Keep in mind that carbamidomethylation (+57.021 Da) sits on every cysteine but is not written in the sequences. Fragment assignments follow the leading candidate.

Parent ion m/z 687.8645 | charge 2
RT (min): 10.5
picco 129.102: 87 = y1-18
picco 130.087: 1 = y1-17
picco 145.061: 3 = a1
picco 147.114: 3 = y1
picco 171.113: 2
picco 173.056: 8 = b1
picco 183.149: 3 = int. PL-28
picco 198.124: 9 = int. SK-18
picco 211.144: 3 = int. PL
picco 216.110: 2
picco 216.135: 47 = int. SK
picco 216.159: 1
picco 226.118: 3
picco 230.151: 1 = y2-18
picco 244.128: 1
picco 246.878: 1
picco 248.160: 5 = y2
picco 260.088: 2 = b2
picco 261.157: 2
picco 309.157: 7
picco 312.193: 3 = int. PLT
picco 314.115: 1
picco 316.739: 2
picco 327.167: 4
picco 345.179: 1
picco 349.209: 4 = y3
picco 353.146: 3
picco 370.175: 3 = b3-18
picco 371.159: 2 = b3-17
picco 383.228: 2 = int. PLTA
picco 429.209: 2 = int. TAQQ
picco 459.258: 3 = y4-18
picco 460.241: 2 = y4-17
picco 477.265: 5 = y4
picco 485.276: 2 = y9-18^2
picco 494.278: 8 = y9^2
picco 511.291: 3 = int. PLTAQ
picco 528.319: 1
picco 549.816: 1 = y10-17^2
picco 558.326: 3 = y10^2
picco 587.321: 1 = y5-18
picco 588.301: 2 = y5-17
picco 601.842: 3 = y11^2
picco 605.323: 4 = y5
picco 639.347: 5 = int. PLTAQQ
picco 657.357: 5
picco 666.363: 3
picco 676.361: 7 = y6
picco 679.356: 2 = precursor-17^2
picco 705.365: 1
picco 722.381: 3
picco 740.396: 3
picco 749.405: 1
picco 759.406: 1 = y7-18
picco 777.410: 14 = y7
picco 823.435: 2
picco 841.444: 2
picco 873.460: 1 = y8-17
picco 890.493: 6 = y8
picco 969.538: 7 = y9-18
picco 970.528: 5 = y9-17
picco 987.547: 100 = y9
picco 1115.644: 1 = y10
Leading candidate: [Carbamyl]-ESKPLTAQQTTK (very likely)
Mods: carbamylation on the N-terminus
Molecular formula: C57H99N17O22
Mass error: -0.4 ppm
Intensity explained: 88%
Protein match: Fibronectin (FN1, P02751)
Location: 985-996
Taxon: Homo sapiens
Order taken from the database: none

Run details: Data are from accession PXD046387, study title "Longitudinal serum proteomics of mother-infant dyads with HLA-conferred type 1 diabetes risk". The analysed material came from Homo sapiens. Experimental condition: material: serum; clinical group: HLA-conferred type 1 diabetes risk; time: time of delivery. The digesting enzyme was trypsin. The instrument was Q Exactive HF, and the fragmentation method was HCD.